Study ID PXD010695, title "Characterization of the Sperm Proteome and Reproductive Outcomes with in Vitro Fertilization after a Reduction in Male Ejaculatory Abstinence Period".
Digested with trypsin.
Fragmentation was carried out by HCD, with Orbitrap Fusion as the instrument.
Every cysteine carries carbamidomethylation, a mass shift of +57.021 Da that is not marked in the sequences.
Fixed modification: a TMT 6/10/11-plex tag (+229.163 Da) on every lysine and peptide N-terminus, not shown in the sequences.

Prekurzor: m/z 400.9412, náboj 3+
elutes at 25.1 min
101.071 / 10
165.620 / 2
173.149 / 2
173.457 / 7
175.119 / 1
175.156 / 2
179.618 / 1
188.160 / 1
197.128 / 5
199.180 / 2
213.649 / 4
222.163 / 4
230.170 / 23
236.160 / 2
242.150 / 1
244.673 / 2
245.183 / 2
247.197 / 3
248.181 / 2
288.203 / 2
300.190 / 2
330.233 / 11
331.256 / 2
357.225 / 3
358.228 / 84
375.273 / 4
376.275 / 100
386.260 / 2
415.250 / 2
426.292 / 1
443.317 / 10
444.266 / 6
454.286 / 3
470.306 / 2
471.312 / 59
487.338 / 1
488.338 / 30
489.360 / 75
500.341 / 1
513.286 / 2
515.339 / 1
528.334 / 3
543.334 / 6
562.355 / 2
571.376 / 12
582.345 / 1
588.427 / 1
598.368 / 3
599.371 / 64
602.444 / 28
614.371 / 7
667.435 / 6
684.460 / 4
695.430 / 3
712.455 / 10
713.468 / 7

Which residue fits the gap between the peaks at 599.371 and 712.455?
The peaks are 113.084 apart, matching leucine or isoleucine (L/I) with residue mass 113.084.

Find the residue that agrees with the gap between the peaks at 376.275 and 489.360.
Observed 113.085, residue mass 113.084, matched to leucine or isoleucine (L/I).

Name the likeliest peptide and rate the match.
QLGAILK (confidence 99%)

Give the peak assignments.
101.071 imm. Q, 230.170 intact tag, 242.150 internal-LGA, 245.183 y(2) 2+, 330.233 a(1), 358.228 b(1), 376.275 y(1), 443.317 a(2), 454.286 b(2)-NH3, 471.312 b(2), 489.360 y(2), 500.341 a(3), 528.334 b(3), 571.376 a(4), 582.345 b(4)-NH3, 599.371 b(4), 602.444 y(3), 684.460 a(5), 695.430 b(5)-NH3, 712.455 b(5)

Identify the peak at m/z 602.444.
The signal at m/z 602.444 is annotated y(3): the last 3 residues (ILK), charge 1+.

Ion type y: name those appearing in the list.
y1, y2 and y3.

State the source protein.
Malonyl-CoA-acyl carrier protein transacylase, mitochondrial (MCAT, Q8IVS2), residues 353 to 359.

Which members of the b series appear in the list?
b1, b2, b3, b4 and b5.